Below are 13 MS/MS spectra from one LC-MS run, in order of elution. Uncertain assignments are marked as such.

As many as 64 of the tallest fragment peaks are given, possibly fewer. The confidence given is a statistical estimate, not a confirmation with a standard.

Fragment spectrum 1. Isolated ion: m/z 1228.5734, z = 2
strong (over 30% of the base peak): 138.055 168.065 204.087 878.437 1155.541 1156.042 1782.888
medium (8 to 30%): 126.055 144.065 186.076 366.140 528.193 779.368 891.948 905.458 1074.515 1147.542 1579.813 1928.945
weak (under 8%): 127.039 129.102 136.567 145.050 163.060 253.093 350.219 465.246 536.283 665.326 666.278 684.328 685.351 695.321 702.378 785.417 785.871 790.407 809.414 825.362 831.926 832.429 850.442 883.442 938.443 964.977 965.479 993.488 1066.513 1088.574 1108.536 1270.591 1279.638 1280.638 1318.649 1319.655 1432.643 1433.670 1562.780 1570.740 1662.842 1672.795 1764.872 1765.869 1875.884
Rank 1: IVHDAENVPIGSSN(HexNAc2Hex2Fuc1)K 0.90
Intensity explained: 80%
Fragment annotation: y1-H2O 129.102, oxonium HexNAc fragment 138.055, oxonium HexNAc fragment 144.065, oxonium HexNAc-2H2O 168.065, oxonium HexNAc-H2O 186.076, oxonium HexNAc 204.087, internal-HD 253.093, b3 350.219, oxonium HexHexNAc 366.140, b4 465.246, oxonium Hex2HexNAc 528.193, b5 536.283, b6 665.326, y13++ 684.328, y7-NH3 685.351, y7 702.378, b7 779.368, Y0++ 790.407, a8 850.442, b8 878.437, Y1++ 891.948, Y1+Fuc++ 964.977, Y1+Fuc++ isotope 965.479, Y2++ 993.488, Y2+Fuc++ 1066.513, Y3++ 1074.515, b10 1088.574, Y4++ 1155.541, Y4++ isotope 1156.042, b13 1319.655, Y0 1579.813, Y1 1782.888, Y1+Fuc 1928.945

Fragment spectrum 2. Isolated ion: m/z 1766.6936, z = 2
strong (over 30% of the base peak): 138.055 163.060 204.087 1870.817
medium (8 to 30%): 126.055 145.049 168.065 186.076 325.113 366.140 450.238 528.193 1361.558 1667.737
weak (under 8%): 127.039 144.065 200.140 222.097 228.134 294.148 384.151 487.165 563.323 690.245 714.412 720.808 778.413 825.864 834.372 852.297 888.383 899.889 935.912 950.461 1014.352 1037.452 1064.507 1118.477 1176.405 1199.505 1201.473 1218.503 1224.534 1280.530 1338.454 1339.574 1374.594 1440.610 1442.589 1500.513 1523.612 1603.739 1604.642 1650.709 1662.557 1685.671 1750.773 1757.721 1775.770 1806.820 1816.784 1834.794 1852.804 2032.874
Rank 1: N(HexNAc2Hex9)LTDC(cam)NGDSQIGVM(ox)K 0.90
Intensity explained: 65%
Fragment annotation: oxonium HexNAc fragment 138.055, oxonium HexNAc fragment 144.065, oxonium HexNAc-2H2O 168.065, oxonium HexNAc-H2O 186.076, a2 200.140, oxonium HexNAc 204.087, b2 228.134, y2 294.148, oxonium HexHexNAc 366.140, y4 450.238, oxonium Hex2HexNAc 528.193, y5 563.323, y7-CH4SO 714.412, y13++ 720.808, y7 778.413, Y0++ 834.372, Y1++ 935.912, y9 950.461, Y2++ 1037.452, y10 1064.507, Y3++ 1118.477, Y4++ 1199.505, b11-NH3 1201.473, b11 1218.503, y11 1224.534, Y5++ 1280.530, b13 1374.594, y13 1440.610, Y0 1667.737, Y1 1870.817

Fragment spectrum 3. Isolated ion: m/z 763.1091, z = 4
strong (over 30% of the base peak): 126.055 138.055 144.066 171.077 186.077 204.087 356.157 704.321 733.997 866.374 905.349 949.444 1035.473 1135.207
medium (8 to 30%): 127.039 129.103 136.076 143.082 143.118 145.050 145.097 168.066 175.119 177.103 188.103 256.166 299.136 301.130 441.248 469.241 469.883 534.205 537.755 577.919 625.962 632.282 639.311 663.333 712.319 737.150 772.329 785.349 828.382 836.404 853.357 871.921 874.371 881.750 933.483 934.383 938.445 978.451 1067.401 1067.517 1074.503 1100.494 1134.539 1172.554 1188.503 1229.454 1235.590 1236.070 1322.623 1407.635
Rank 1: no reliable match

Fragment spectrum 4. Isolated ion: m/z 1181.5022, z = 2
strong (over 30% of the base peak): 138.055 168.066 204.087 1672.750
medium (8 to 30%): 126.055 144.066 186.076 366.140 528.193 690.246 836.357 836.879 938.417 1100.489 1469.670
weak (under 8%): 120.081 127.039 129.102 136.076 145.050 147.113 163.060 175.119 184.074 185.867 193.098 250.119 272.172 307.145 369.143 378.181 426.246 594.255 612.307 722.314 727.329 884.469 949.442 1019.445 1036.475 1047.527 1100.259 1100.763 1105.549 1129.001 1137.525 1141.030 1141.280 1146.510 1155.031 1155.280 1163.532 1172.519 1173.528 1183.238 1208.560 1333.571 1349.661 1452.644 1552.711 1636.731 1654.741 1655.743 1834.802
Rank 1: FNATSINQSEAC(cam)K with an N-glycan of composition HexNAc2Hex3 (+892.317 Da) (unlocalised) 0.90
Fragment annotation: Imm-F 120.081, y1-H2O 129.102, oxonium HexNAc fragment 138.055, oxonium HexNAc fragment 144.066, y1 147.113, oxonium HexNAc-2H2O 168.066, oxonium HexNAc-H2O 186.076, oxonium HexNAc 204.087, y2 307.145, oxonium HexHexNAc 366.140, y3 378.181, oxonium Hex2HexNAc 528.193, y5 594.255, y6 722.314, y7 836.357, Y1++ 836.879, Y2++ 938.417, y8 949.442, y9-NH3 1019.445, y9 1036.475, y10 1137.525, b11-NH3 1146.510, b11 1163.532, y11 1208.560, Y0 1469.670, Y1 1672.750

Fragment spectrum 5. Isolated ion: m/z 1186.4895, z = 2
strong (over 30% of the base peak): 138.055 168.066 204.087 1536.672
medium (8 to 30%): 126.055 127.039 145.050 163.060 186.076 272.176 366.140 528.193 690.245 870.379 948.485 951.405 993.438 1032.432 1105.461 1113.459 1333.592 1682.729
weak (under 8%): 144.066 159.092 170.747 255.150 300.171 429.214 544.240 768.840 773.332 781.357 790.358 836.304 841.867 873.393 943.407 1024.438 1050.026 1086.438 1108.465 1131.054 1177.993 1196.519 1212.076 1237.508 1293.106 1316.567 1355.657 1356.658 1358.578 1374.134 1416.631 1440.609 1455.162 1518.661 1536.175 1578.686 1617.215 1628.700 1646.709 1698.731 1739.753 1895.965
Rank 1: WLEDPDSN(HexNAc2Hex3Fuc1)ETK 0.90
Intensity explained: 74%
Fragment annotation: oxonium HexNAc fragment 138.055, oxonium HexNAc fragment 144.066, Imm-W 159.092, oxonium HexNAc-2H2O 168.066, oxonium HexNAc-H2O 186.076, oxonium HexNAc 204.087, a2 272.176, b2 300.171, oxonium HexHexNAc 366.140, b3 429.214, oxonium Hex2HexNAc 528.193, b4 544.240, Y1++ 768.840, y7-NH3 773.332, y7 790.358, Y1+Fuc++ 841.867, Y2++ 870.379, Y2+Fuc++ 943.407, Y3++ 951.405, Y4++ 1032.432, b9 1086.438, Y5++ 1113.459, Y0 1333.592, Y1 1536.672, Y1+Fuc 1682.729, Y2 1739.753

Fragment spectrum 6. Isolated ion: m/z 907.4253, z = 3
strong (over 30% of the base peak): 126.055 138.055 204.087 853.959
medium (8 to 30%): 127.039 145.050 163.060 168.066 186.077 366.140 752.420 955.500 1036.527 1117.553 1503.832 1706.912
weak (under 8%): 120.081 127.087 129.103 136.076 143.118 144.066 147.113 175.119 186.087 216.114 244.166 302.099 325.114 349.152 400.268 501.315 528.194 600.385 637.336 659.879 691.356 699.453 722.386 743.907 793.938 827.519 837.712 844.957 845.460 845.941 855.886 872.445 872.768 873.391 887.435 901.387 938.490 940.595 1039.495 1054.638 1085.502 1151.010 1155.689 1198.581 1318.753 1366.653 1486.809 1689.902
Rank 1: AN(HexNAc2Hex5)YTNLQVVTRPK 0.90
Intensity explained: 73%
Fragment annotation: y1-H2O 129.103, Imm-Y 136.076, oxonium HexNAc fragment 138.055, oxonium HexNAc fragment 144.066, y1 147.113, oxonium HexNAc-2H2O 168.066, oxonium HexNAc-H2O 186.077, b2 186.087, oxonium HexNAc 204.087, y2 244.166, b3 349.152, oxonium HexHexNAc 366.140, y3 400.268, y4 501.315, oxonium Hex2HexNAc 528.194, y5 600.385, Y2+++ 637.336, y11++ 659.879, Y3+++ 691.356, y6 699.453, Y0++ 752.420, y7 827.519, Y1++ 853.959, b8-NH3 887.435, y8 940.595, Y2++ 955.500, Y3++ 1036.527, y9 1054.638, Y4++ 1117.553, y10 1155.689, Y5++ 1198.581, y11 1318.753, Y0 1503.832, Y1 1706.912

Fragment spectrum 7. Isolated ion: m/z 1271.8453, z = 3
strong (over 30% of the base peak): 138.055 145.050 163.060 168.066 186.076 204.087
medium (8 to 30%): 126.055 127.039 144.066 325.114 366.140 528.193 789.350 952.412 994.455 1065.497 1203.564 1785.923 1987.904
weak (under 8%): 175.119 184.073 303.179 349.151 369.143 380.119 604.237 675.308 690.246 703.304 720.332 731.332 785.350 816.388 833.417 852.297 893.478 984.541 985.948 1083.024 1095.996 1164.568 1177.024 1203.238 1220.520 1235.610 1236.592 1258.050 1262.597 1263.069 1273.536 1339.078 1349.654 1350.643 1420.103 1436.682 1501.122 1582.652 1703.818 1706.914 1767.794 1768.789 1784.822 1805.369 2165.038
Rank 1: ANYSNAVLYNNEEQR plus an N-glycan near 2027 Da; its composition is open, taking the precursor as the M+2 isotope peak 0.90
Fragment annotation: oxonium HexNAc fragment 138.055, oxonium HexNAc fragment 144.066, oxonium HexNAc-2H2O 168.066, y1 175.119, oxonium HexNAc-H2O 186.076, oxonium HexNAc 204.087, y2 303.179, b3 349.151, oxonium HexHexNAc 366.140, oxonium Hex2HexNAc 528.193, b6-NH3 604.237, y5 675.308, b7-NH3 703.304, b7 720.332, y6 789.350, b8-NH3 816.388, b8 833.417, y7 952.412, Y1++ 994.455, y8 1065.497, Y2++ 1095.996, y9 1164.568, Y3++ 1177.024, y10 1235.610, Y4++ 1258.050, Y5++ 1339.078, y11 1349.654, y12 1436.682, Y0 1784.822, Y1 1987.904

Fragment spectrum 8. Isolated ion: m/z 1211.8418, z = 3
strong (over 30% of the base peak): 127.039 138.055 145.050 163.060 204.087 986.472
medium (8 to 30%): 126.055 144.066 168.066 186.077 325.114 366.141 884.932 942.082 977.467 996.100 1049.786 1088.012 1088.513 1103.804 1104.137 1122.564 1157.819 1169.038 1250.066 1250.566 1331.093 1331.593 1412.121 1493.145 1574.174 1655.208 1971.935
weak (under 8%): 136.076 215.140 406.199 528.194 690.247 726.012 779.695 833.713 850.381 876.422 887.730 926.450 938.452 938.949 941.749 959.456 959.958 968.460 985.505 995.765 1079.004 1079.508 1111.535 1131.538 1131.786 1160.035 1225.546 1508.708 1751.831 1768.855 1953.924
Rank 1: EIYLLDHTHPSSDNK with an N-glycan of about 1865 Da, composition not settled 0.90
Fragment annotation: Imm-Y 136.076, oxonium HexNAc fragment 138.055, oxonium HexNAc fragment 144.066, oxonium HexNAc-2H2O 168.066, oxonium HexNAc-H2O 186.077, oxonium HexNAc 204.087, a2 215.140, oxonium HexHexNAc 366.141, b3 406.199, oxonium Hex2HexNAc 528.194, Y3+++ 779.695, Y4+++ 833.713, Y0++ 884.932, Y5+++ 887.730, b8 985.505, Y1++ 986.472, Y2++ 1088.012, Y2++ isotope 1088.513, b9 1122.564, Y3++ 1169.038, Y4++ 1250.066, Y4++ isotope 1250.566, Y5++ 1331.093, Y5++ isotope 1331.593, b13 1508.708, Y0 1768.855, Y1 1971.935

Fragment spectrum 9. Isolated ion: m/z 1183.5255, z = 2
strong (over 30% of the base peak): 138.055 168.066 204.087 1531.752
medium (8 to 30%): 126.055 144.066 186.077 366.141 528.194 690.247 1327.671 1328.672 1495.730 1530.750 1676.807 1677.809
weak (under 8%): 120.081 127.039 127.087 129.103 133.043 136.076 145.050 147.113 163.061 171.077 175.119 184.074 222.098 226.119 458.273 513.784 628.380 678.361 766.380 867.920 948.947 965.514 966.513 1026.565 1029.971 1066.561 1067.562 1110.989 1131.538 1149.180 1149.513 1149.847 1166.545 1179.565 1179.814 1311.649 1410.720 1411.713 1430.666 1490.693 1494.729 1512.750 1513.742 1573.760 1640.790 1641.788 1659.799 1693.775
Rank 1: N(HexNAc2Hex3Fuc1)FTSSIQFVER 0.90
Intensity explained: 54%
Fragment annotation: Imm-F 120.081, oxonium HexNAc fragment 138.055, oxonium HexNAc fragment 144.066, oxonium HexNAc-2H2O 168.066, y1 175.119, oxonium HexNAc-H2O 186.077, oxonium HexNAc 204.087, oxonium HexHexNAc 366.141, oxonium Hex2HexNAc 528.194, y5 678.361, y8 965.514, y8 isotope 966.513, y9 1066.561, y9 isotope 1067.562, Y0 1327.671, Y1 1530.750, Y1+Fuc 1676.807

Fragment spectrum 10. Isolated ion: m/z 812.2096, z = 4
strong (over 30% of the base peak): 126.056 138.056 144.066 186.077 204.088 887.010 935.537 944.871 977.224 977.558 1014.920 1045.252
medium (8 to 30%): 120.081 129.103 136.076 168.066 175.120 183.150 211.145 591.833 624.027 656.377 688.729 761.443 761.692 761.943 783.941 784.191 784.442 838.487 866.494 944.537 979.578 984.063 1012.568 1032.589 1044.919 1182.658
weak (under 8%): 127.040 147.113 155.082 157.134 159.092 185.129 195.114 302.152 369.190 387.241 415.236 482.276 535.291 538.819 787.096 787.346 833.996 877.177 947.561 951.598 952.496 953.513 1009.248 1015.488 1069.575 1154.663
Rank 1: unknown

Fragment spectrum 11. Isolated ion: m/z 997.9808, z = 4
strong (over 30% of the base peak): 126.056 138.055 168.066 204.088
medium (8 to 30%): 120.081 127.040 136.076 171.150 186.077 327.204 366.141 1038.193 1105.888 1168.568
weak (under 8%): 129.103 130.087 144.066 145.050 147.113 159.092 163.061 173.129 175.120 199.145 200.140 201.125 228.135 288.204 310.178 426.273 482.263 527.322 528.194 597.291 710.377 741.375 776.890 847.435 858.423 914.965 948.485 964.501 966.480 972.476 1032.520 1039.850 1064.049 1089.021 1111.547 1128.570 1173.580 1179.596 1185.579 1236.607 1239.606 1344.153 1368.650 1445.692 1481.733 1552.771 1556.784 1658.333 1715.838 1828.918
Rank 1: VVQVTNDTEQAVIYALEAGYTHIDTAYK plus an N-glycan near 876 Da; its composition is open 0.90
Fragment annotation: y1-H2O 129.103, y1-NH3 130.087, Imm-Y 136.076, oxonium HexNAc fragment 138.055, oxonium HexNAc fragment 144.066, y1 147.113, oxonium HexNAc-2H2O 168.066, a2 171.150, internal-VT-CO 173.129, oxonium HexNAc-H2O 186.077, b2 199.145, internal-VQ-CO 200.140, internal-VT 201.125, oxonium HexNAc 204.088, internal-VQ 228.135, y2 310.178, b3 327.204, oxonium HexHexNAc 366.141, b4 426.273, y4 482.263, b5 527.322, oxonium Hex2HexNAc 528.194, y5 597.291, y6 710.377, y13++ 741.375, y14++ 776.890, y7 847.435, y15++ 858.423, y16++ 914.965, y8 948.485, y17++ 964.501, Y0+++ 1038.193, y19++ 1064.049, Y1+++ 1105.888, y9 1111.547, y20++ 1128.570, y10 1168.568, Y2+++ 1173.580, b11 1185.579, y22++ 1236.607, y11 1239.606, y24++ 1344.153, y12 1368.650, y13 1481.733, y14 1552.771, Y0++ 1556.784, Y1++ 1658.333, y15 1715.838, y16 1828.918

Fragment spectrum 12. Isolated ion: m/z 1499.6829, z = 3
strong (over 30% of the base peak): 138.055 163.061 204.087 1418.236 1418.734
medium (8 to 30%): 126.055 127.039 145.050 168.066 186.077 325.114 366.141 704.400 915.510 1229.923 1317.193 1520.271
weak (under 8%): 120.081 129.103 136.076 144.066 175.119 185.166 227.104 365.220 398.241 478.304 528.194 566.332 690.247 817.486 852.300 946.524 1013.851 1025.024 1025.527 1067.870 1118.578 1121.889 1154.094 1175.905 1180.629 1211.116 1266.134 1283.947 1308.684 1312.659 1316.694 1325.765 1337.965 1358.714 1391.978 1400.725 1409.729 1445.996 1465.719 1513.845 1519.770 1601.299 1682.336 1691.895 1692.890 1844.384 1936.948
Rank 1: LVNASVIEDGGHFLSFELPEIFAK plus an N-glycan near 1865 Da; its composition is open 0.90
Fragment annotation: Imm-F 120.081, y1-H2O 129.103, oxonium HexNAc fragment 138.055, oxonium HexNAc fragment 144.066, oxonium HexNAc-2H2O 168.066, a2 185.166, oxonium HexNAc-H2O 186.077, oxonium HexNAc 204.087, internal-PE 227.104, y3 365.220, oxonium HexHexNAc 366.141, b4 398.241, y4 478.304, oxonium Hex2HexNAc 528.194, b6-H2O 566.332, y6 704.400, y7 817.486, y8 946.524, y18++ 1025.024, y18++ isotope 1025.527, y10 1180.629, Y0++ 1316.694, Y0++ isotope 1317.193, Y1++ 1418.236, Y1++ isotope 1418.734, Y2++ 1519.770, y15 1691.895, y15 isotope 1692.890

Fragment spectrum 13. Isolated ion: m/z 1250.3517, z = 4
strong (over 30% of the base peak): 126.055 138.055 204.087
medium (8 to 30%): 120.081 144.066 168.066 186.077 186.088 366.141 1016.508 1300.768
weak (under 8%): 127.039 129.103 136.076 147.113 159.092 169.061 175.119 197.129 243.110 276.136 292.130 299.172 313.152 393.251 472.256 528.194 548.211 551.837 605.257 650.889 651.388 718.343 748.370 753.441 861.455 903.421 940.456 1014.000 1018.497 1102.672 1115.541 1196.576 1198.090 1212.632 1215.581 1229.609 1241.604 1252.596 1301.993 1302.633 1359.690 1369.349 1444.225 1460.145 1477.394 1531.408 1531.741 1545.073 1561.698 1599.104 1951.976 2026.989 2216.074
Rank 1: GQIPSQYEIPVFQFEIPYFNATYVDHNLITR plus an N-glycan near 1299 Da; its composition is open 0.90
Fragment annotation: Imm-F 120.081, Imm-Y 136.076, oxonium HexNAc fragment 138.055, oxonium HexNAc fragment 144.066, oxonium HexNAc-2H2O 168.066, b2-NH3 169.061, y1 175.119, oxonium HexNAc-H2O 186.077, b2 186.088, internal-PV 197.129, oxonium HexNAc 204.087, internal-FQ 276.136, internal-QY 292.130, b3 299.172, internal-PSQ 313.152, oxonium HexHexNAc 366.141, internal-PVFQ 472.256, oxonium Hex2HexNAc 528.194, internal-PSQYE 605.257, internal-PSQYEI 718.343, internal-PVFQFE 748.370, y6 753.441, b8 903.421, b9 1016.508, b11 1212.632, b12 1359.690, Y2+++ 1369.349, Y5+++ 1531.408, Y5+++ isotope 1531.741, Y1++ 1951.976

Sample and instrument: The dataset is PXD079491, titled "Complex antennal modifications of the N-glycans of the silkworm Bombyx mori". Sample from Bombyx mori. Experimental condition: extract: HILIC glycopeptide enrichment, trypsin in-solution digest. Protease for the digest: trypsin. For these measurements the instrument was Q Exactive HF and fragmentation was done by HCD.